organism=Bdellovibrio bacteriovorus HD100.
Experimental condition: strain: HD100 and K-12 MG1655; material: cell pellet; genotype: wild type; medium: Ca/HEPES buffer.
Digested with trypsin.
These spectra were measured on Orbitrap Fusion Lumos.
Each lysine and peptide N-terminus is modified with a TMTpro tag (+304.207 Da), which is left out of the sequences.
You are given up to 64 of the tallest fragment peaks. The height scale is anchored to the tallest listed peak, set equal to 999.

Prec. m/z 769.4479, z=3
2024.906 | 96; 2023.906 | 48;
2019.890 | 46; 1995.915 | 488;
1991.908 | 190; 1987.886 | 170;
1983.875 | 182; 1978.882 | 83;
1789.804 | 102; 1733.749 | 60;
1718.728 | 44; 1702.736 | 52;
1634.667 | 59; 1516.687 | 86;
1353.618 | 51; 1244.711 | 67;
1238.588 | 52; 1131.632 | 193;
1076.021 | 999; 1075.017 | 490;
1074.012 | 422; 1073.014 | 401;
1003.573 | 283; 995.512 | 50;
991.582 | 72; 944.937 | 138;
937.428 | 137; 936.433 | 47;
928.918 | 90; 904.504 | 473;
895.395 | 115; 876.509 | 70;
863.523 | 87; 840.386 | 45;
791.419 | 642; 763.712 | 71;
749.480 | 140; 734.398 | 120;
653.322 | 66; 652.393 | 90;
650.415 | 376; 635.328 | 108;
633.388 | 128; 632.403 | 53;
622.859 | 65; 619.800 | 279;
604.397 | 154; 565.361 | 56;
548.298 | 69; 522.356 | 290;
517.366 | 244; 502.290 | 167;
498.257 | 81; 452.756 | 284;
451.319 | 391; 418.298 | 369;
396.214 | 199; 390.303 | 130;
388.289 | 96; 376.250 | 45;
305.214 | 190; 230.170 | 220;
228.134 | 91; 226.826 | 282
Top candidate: AGDSVGLVQIAQNVQAK (very high, 99%)
Modifications: only the fixed ones; Elemental formula: C88[13C]14H174N24[15N]4O31; Matched intensity: 33%; Bonds covered: 15 of 16; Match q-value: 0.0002; Protein's organism: Bdellovibrio bacteriovorus; Stretches of unproven order: G2-D3
Annotated peaks: 305.21 [cleaved tag] | 376.25 [b1] | 451.32 [y1] | 522.36 [y2] | 548.30 [b3] | 632.40 [y3-H2O] | 633.39 [y3-NH3] | 635.33 [b4] | 650.42 [y3] | 734.40 [b5] | 749.48 [y4] | 791.42 [b6] | 863.52 [y5] | 876.51 [a7] | 904.50 [b7] | 991.58 [y6] | 1003.57 [b8] | 1131.63 [b9] | 1244.71 [b10]